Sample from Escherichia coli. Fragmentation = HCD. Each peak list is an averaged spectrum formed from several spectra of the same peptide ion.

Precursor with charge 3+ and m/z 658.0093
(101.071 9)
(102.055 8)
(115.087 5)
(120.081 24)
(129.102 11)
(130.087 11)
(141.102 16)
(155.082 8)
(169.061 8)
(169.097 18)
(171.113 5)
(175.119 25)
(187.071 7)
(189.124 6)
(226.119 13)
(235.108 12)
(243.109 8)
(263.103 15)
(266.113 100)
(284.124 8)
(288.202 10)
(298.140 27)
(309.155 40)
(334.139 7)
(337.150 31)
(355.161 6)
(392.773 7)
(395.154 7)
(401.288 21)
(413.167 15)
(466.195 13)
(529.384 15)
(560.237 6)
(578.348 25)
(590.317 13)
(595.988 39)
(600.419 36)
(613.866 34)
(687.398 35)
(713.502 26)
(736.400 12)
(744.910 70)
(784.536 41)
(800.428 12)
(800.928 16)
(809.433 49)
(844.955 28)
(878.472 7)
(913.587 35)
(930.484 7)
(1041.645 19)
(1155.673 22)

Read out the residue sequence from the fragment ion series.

Precursor (3+) at m/z 658.0093: neutral mass 1971.006 Da.

From a start of water plus a proton (19.018), the y ions read from the C-terminal end:
y1 175.119: +156.101 = R
y2 288.202: +113.083 = L/I
y3 401.288: +113.086 = L/I
y4 529.384: +128.096 = K
y5 600.419: +71.035 = A
y6 713.502: +113.083 = L/I
y7 784.536: +71.034 = A
y8 913.587: +129.051 = E
y9 1041.645: +128.058 = Q
y10 1155.673: +114.028 = N
What is left from the last y ion to MH+: 816.34 = an open gap

b series, read from the N-terminus, starting from a proton (1.007):
b? 187.071: +186.064 = a gap that may be W, or A + D, or E + G (this step gives no order)
b? 284.124: +97.053 = P
b? 355.161: +71.037 = A

Given the precursor mass, the b ion at 355.161 and the y ion at 1155.673 break bonds that are 462.19 apart: an open gap

Together the steps give {186.064}PA{462.19}NQEALAKLLR, with each open stretch written as its mass. Read L as L or I.

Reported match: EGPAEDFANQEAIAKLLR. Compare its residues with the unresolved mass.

- EG: calculated 186.064, observed 186.064
- EDFA: calculated 462.175, observed 462.19
Its calculated mass is 1971.006 Da, and the precursor gives 1971.006.

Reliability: very high
Assignments: 266.113 [b3-H2O], 744.910 [y13^2+], 809.433 [y14^2+], 784.536 [y7], 595.988 [y16^3+], 600.419 [y5], 913.587 [y8], 687.398 [y12^2+], 613.866 [y11^2+], 337.150 [b4-H2O], 844.955 [y15^2+], 298.140 [int PAE], 713.502 [y6], 578.348 [y10^2+], 175.119 [y1], 120.081 [F immonium], 1155.673 [y10], 401.288 [y3], 1041.645 [y9], 169.097 [int PA], 141.102 [int PA-CO], 800.928 [y14-NH3^2+], 529.384 [y4], 413.167 [int PAED], 263.103 [int DF], 226.119 [int GPA], 466.195 [b5-H2O], 736.400 [y13-NH3^2+], 800.428 [y14-H2O^2+], 235.108 [int DF-CO], 288.202 [y2], 101.071 [Q immonium], 102.055 [a1], 169.061 [b2-H2O], 243.109 [int NQ], 155.082 [int GP], 284.124 [b3], 334.139 [int DFA], 392.773 [y7^2+], 187.071 [b2], 560.237 [int PAEDF], 355.161 [b4]